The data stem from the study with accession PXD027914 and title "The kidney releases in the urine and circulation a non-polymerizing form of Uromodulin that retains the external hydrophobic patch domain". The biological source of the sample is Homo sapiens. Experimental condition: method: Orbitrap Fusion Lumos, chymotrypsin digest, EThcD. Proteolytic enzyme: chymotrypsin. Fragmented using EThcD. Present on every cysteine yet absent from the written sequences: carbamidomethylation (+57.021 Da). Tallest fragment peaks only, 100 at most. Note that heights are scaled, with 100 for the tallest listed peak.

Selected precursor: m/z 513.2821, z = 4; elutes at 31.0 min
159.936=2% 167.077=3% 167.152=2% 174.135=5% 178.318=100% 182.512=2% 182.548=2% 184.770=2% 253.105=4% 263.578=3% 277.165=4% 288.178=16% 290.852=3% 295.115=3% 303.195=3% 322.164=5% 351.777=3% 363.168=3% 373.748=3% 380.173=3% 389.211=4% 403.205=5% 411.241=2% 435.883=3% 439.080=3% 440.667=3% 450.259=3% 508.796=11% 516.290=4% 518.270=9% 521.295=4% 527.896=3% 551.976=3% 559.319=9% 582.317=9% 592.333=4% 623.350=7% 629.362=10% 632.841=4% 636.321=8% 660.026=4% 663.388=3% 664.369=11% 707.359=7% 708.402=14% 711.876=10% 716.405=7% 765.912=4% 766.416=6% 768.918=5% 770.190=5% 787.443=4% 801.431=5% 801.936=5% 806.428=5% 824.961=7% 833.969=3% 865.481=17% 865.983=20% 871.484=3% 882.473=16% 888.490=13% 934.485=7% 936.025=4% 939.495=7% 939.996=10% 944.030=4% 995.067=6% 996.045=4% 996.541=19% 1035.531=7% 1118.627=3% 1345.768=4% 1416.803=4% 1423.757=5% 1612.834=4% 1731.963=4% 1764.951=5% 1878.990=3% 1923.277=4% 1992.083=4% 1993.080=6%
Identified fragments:
z(2) +RY: 322.164
z(3) +K: 450.259
z(4) +A: 521.295
z(5) +D: 636.321
z(6) +A: 707.359
z(7) +V: 806.428
z(8) +Q: 934.485
z(9) +T: 1035.531
z(9)^2: 518.270
z(10)^2 +K: 582.317
z(11)^2 +T: 632.841
z(13)^2 +SA: 711.876
z(15)^2 +LI: 824.961
z(16)^2 +D: 882.473
z(17)^2 +N: 939.495
b(12)^2: 664.369
c(1) +R: 174.135
c(2) +N: 288.178
c(3) +D: 403.205
c(4) +L: 516.290
c(6) +IS: 716.405
c(7) +A: 787.443
c(8) +T: 888.490
c(9)^2 +K: 508.796
c(10)^2 +T: 559.319
c(11)^2 +Q: 623.350
c(13)^2 +VA: 708.402
c(14)^2 +D: 765.912
c(15)^2 +A: 801.431
c(16)^2 +K: 865.481
z(13)+1: 1423.757
z(16)+1: 1764.951
z(17)+1: 1878.990
c(14)^2 M+1: 766.416
c(15)^2 M+1: 801.936
c(16)^2 M+1: 865.983
z(17)^2 M+1: 939.996
Peptide call: RNDLISATKTQVADAKRY
Chance of being right: 99%
Also possible: none close
Chemical formula: C87H148N28O29
Error: +1.3 ppm
Backbone bonds with an ion: 16 of 17
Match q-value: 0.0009
Source protein: Inter-alpha-trypsin inhibitor heavy chain H2 (ITIH2, P19823)
Organism: Homo sapiens
Neutral mass: 2049.099 Da
Order taken from the database: R17-Y18